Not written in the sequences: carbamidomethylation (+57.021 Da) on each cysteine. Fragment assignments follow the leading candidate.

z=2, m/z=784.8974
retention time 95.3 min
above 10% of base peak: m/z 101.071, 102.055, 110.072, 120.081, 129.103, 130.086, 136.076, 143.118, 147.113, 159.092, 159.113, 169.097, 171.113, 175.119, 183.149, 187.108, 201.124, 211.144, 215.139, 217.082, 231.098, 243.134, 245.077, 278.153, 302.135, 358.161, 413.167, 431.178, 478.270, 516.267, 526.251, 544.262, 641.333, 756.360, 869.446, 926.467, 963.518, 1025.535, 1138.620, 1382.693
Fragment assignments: y1 = 147.11, y2 = 278.15, y4 = 478.27, y5 = 641.33, y6 = 756.36, y7 = 869.45, y8 = 926.47, y9 = 1025.54, y10 = 1138.62, y12 = 1382.69, b2 = 187.11, b3 = 302.14, b4 = 431.18, b5 = 544.26, y1-H2O = 129.10, y1-NH3 = 130.09, b2-H2O = 169.10, b4-H2O = 413.17, b5-H2O = 526.25, a2 = 159.11, a5 = 516.27, internal-GI-CO = 143.12, internal-GI = 171.11, internal-SL = 201.12, internal-EL-CO = 215.14, internal-DE-CO = 217.08, internal-EL = 243.13, internal-DE = 245.08, internal-DEL = 358.16, imm E = 102.06, imm Y = 136.08
Potential peptides:
#1 SVDELVGIDYSLMK [0.99]
Mods: none
Formula: C69H113N15O24S
Monoisotopic mass: 1567.7804 Da
Share of listed intensity explained: 84%
Neutral mass: 1567.780 Da

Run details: The specimen is from Homo sapiens. Sample conditions: material: saliva; clinical group: healthy; fraction: 7. Fragmentation = HCD.